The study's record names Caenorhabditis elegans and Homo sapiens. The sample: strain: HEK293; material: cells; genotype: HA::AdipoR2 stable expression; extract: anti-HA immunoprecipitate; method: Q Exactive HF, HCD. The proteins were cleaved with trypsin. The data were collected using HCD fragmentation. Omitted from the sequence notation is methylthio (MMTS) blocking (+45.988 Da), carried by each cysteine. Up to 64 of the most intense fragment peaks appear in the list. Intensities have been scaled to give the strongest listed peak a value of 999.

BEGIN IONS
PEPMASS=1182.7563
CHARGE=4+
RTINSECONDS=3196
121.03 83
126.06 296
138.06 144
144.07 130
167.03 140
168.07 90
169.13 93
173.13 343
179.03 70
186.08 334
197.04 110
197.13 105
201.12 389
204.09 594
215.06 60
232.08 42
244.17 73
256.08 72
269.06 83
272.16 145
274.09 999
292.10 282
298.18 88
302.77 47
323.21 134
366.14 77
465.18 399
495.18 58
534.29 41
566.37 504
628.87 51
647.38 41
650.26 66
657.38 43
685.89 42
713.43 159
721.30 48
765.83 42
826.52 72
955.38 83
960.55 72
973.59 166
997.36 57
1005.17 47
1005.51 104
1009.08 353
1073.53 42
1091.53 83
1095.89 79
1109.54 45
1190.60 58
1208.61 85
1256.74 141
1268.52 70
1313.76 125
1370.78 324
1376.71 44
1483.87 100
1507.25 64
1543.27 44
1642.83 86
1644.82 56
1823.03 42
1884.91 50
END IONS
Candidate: unknown
Neutral mass: 4726.996 Da